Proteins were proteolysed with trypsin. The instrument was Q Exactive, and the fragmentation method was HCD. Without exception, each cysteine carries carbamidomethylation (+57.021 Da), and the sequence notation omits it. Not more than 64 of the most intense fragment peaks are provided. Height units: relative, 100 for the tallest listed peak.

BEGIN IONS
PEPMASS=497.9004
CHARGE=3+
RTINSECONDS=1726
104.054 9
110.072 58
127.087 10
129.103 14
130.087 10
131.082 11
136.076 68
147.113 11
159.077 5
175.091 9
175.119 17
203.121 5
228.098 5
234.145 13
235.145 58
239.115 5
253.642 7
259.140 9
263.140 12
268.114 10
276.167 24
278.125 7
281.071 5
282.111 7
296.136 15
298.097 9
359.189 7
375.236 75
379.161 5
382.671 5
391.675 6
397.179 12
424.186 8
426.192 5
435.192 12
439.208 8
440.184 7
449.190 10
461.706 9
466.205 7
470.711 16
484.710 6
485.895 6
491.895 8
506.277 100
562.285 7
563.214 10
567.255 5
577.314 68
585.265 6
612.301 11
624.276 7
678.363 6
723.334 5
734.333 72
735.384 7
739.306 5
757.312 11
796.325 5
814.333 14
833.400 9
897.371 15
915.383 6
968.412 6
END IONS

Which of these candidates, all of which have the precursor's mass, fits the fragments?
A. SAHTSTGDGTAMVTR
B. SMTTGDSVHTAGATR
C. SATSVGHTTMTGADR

A. Count of matched b and y ions: 15 for A, 2 for B and 2 for C.

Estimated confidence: 99%
Fragment ions: 104.054 -> imm M, 110.072 -> imm H, 131.082 -> a(2), 159.077 -> b(2), 175.119 -> y(1), 239.115 -> HT internal, 253.642 -> y(4)^2+, 259.140 -> y(2)-NH3, 276.167 -> y(2), 278.125 -> b(3)-H2O, 296.136 -> b(3), 359.189 -> y(7)-H2O^2+, 375.236 -> y(3), 379.161 -> b(8)^2+, 449.190 -> b(10)-H2O^2+, 466.205 -> b(5)-H2O, 484.710 -> b(11)-H2O^2+, 491.895 -> precursor-H2O^3+, 506.277 -> y(4), 567.255 -> b(6)-H2O, 577.314 -> y(5), 585.265 -> b(6), 624.276 -> b(7)-H2O, 678.363 -> y(6), 735.384 -> y(7), 739.306 -> b(8)-H2O, 757.312 -> b(8), 796.325 -> b(9)-H2O, 814.333 -> b(9), 897.371 -> b(10)-H2O, 915.383 -> b(10), 968.412 -> b(11)-H2O